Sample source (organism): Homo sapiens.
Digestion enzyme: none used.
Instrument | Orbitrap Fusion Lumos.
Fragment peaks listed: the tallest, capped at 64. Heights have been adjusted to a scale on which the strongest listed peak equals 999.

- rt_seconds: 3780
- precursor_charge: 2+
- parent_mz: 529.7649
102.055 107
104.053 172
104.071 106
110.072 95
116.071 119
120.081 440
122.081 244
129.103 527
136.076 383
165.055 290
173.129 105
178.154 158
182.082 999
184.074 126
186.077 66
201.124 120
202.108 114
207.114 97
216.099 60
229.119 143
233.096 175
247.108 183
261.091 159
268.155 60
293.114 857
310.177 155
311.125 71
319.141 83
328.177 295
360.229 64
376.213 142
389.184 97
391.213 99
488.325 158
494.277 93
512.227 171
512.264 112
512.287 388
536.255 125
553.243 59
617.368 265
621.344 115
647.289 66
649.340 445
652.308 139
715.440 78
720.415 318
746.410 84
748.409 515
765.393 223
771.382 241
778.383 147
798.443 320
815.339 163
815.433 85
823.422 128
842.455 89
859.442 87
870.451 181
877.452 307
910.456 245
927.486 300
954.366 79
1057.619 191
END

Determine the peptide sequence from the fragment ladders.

Converting the precursor at m/z 529.7649 (2+) to neutral mass gives 1057.515 Da.

We read the y series from the C-terminus, starting from water plus a proton (19.018):
y1 182.082: +163.064 = Y
y2 311.125: +129.043 = E
y(n) 798.443: +487.318 = a gap of unknown composition
y(n) 927.486: +129.043 = E
From the last y ion to the whole peptide (MH+): 131.04 = M

b fragments, read from the N-terminus, starting with one proton (1.007):
b2 261.091: +260.084 = a gap consistent with E + M
b3 389.184: +128.093 = K
b4 536.255: +147.071 = F
b5 649.340: +113.085 = L/I
b6 748.409: +99.069 = V
b7 877.452: +129.043 = E
Delta mass, final b ion to full peptide (MH+ minus water): 163.06 = Y

MEKFLVEY matches; calculated mass 1057.515 Da. The masses do not tell L from I, so that choice is not read from the ladders.

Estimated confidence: almost certain, 99%
Explained peaks: 102.055 = Imm-E, 104.053 = Imm-M, 120.081 = Imm-F, 136.076 = Imm-Y, 182.082 = y1, 201.124 = int(VE-28), 229.119 = int(VE), 233.096 = a2, 261.091 = b2, 293.114 = y2-18, 311.125 = y2, 360.229 = int(FLV), 389.184 = b3, 391.213 = y6-17^2, 488.325 = int(KFLV), 536.255 = b4, 621.344 = a5, 649.340 = b5, 720.415 = a6, 748.409 = b6, 798.443 = y6, 859.442 = b7-18, 877.452 = b7, 910.456 = y7-17, 927.486 = y7